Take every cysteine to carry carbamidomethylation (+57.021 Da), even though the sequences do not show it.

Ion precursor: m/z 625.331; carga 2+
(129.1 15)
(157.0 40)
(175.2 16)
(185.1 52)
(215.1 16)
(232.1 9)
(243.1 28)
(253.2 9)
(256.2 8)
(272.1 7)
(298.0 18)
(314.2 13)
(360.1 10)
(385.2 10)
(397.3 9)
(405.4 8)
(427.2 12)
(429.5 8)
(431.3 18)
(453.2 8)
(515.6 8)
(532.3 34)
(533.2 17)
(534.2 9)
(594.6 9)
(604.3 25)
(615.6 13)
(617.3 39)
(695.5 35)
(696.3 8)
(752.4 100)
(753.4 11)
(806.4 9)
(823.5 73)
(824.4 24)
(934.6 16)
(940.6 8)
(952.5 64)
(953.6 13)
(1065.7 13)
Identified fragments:
175.2 y1
232.1 y2
360.1 y3
431.3 y4
532.3 y5
695.5 y6
752.4 y7
823.5 y8
952.5 y9
1065.7 y10
185.1 b2
427.2 b4
215.1 y2-NH3
806.4 y8-NH3
157.0 a2 or y1-H2O
753.4 y7 isotope
824.4 y8 isotope
953.6 y9 isotope
Shortlist:
1. ALIEAGYTAQGR | very strong
Modifications: none | Calculated monoisotopic mass: 1248.6463 Da | Cleavages seen: 10 of 11 | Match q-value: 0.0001

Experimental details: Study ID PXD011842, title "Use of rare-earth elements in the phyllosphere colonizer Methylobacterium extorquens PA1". Material from Methylorubrum extorquens PA1 was analysed. Conditions of this sample: strain: PA1; material: bacterial cells; setting: in planta (Arabidopsis thaliana phyllosphere). Protease for the digest: trypsin. The spectra come from Orbitrap Fusion, and fragmentation was by HCD. Expect fragment mass errors of up to 0.5 m/z.